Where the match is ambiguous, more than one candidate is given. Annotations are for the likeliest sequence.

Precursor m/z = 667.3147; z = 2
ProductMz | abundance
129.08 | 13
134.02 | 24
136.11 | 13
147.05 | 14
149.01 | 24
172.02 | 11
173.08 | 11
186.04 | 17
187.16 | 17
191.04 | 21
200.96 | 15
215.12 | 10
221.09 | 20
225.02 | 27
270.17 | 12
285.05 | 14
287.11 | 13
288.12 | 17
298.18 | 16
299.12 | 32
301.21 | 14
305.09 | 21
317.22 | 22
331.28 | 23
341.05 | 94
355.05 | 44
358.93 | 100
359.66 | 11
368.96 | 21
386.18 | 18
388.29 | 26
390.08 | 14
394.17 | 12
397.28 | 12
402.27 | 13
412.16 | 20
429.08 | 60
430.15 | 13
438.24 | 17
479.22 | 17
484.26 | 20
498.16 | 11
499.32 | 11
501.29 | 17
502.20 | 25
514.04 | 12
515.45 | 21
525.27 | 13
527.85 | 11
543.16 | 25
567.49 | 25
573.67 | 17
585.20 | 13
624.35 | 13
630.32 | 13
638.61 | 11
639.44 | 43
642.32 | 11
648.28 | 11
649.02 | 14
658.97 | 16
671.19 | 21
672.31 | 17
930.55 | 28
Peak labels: y1 +D (134.02), y2 +G (191.04), y3 +N (305.09), b2 +LS (200.96), b4 +GT (358.93), b6 +AL (543.16), b7 +S (630.32), b10 +NAD (930.55), y3-H2O (287.11), y4-H2O (386.18), y5-NH3 (502.20), b4-H2O (341.05), b5-H2O (412.16), b6-H2O (525.27), a5 (402.27), a2 or y2-H2O (173.08)
Candidate sequences:
- LSGTALSNADVNGD (firm)
PTMs: none
Chemical formula: C53H88N16O24
Error: -0.7 ppm
Backbone bonds with an ion: 8 of 13
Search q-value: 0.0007
Protein match: Endo-1,4-beta-xylanase (Ccel_0750, B8I7X1)
Organism: Ruminiclostridium cellulolyticum
Stretches of unproven order: L1-S2, G3-T4, A5-L6, N8-D10

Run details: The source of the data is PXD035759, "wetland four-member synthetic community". Sample conditions: organism: Ruminiclostridium cellulolyticum + Desulfovibrio vulgaris + Methanospirillum hungatei + Methanosaeta concilii; strain: H10 + Hildenborough + JF-1 + GP6; material: cells (quad-culture cell pellet); medium: modified VM medium with 10 g/L cellulose. Proteolysis was carried out with trypsin. The spectra come from LTQ Orbitrap Elite, and fragmentation was by HCD. The fragment scans are low resolution (about ±0.5 m/z).